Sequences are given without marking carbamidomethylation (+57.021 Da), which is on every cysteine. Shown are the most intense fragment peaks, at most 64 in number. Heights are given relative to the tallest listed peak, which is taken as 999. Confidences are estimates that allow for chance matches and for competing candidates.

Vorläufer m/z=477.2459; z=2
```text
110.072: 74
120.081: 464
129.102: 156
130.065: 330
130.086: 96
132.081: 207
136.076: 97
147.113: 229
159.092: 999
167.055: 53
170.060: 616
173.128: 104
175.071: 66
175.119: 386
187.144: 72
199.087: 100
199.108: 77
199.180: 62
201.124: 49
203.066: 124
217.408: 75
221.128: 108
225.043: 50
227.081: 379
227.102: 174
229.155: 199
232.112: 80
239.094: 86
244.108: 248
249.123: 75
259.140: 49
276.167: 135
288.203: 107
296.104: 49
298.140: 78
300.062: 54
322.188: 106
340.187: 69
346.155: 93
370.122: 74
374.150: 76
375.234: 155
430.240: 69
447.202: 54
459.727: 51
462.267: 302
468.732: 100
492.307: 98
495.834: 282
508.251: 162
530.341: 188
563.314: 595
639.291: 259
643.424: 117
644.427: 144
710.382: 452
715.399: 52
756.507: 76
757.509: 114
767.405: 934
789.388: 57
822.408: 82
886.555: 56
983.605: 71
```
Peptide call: WGFTSVTR
Confidence in the match: 99%
Molecular formula: C44H64N12O12; Precursor mass error: +0.6 ppm; Share of listed intensity explained: 46%; Bonds covered: 7 of 7; Measured neutral mass: 952.477 Da
Peak identities: y1+ at 175.119, y2+ at 276.167, y3+ at 375.234, y4+ at 462.267, y5+ at 563.314, y6+ at 710.382, y7+ at 767.405, b2+ at 244.108, y2-NH3+ at 259.140, prec-NH3++ at 468.732, VT-CO internal at 173.128, VT internal at 201.124, FT-CO internal at 221.128, FT internal at 249.123, immonium F at 120.081, immonium W at 159.092

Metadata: Sample species: Phaffia rhodozyma. Proteins were extracted from 12 h cultures in urea buffer, alkylated with iodoacetamide, digested with trypsin and desalted on C18. K-ε-GG peptides were enriched by antibody. Analysis used nanoLC C18 on a Q Exactive HF-X in positive mode, DDA top20 with HCD. Sample conditions: strain: CBS 6938; genotype: wild type; material: cells; time: 12 h culture; extract: K-ε-GG ubiquitin remnant peptide enrichment. Protein cleavage by trypsin. The measurements used Q Exactive HF-X as the mass spectrometer and HCD for fragmentation.